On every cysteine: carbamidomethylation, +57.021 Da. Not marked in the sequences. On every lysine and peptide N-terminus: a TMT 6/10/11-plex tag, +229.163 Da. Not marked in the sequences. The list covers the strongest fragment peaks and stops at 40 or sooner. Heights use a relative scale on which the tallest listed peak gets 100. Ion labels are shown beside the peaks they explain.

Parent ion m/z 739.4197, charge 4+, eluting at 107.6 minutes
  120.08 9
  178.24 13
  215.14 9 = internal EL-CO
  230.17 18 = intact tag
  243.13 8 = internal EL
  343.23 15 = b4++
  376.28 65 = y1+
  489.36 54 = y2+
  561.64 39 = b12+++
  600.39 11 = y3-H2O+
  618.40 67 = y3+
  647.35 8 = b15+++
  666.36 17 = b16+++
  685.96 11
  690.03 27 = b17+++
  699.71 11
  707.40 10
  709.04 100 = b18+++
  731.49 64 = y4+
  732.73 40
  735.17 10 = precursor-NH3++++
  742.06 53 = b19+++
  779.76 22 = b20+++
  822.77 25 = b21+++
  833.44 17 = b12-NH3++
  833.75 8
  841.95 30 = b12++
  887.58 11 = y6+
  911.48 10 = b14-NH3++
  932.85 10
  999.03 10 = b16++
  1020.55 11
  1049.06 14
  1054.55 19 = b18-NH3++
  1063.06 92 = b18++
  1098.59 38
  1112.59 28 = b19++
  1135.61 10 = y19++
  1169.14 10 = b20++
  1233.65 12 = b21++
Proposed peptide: IVSRPEELREEDVGTGAGVLEIK
How sure: probable, 90%
Alternative assignments: none close
Formula: C123[13C]8H222N32[15N]2O42; Error: +0.2 ppm; Matched intensity: 83%; Taxon: Felis catus; Observed mass: 2953.650 Da; Order not fixed by the main ion series: I1-R4, P5-D12, V13-T15

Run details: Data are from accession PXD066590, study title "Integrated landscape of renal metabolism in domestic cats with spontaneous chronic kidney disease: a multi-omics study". Sample organism: Felis catus. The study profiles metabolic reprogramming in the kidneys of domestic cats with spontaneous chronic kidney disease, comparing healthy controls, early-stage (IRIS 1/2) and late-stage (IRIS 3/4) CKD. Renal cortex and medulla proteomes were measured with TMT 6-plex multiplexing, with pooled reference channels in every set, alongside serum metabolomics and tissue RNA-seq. Conditions of this sample: material: kidney medulla. The protease here was trypsin. Instrument for these spectra: Orbitrap Fusion Lumos.